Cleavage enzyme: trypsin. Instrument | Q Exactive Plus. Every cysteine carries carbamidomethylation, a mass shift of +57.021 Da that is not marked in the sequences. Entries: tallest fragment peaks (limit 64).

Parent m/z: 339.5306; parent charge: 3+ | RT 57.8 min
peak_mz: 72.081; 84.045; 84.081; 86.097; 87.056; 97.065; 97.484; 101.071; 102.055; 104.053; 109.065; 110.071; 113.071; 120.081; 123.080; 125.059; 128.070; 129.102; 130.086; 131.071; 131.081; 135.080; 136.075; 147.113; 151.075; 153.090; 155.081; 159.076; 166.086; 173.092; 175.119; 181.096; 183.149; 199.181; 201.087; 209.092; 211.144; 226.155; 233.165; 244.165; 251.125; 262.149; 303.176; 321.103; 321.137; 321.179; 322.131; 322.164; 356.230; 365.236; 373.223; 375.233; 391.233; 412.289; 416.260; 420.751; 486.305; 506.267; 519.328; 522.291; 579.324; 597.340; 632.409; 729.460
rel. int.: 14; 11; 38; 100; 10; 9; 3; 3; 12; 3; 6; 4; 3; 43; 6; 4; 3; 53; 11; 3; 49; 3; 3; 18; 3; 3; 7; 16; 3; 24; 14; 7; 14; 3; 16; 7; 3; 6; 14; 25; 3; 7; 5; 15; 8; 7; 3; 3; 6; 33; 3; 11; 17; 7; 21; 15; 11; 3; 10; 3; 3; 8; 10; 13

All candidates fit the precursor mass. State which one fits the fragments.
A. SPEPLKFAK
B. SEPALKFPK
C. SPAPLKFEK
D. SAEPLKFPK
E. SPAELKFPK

Answer: D

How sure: firm, 99%
Annotated peaks: 86.10 -> imm(L/I) | 129.10 -> y1-H2O | 131.08 -> a2 | 120.08 -> imm(F) | 84.08 -> imm(K-NH3) | 365.24 -> y6^2 | 244.17 -> y2 | 173.09 -> int AE-CO | 147.11 -> y1 | 391.23 -> y3 | 201.09 -> int AE | 159.08 -> b2 | 420.75 -> y7-H2O^2 | 183.15 -> int PL-CO | 729.46 -> y6 | 102.06 -> imm(E) | 130.09 -> y1-NH3 | 84.05 -> imm(E-H2O) | 486.31 -> int PLKF | 519.33 -> y4 | 632.41 -> y5 | 226.16 -> y2-H2O | 373.22 -> y3-H2O | 211.14 -> int PL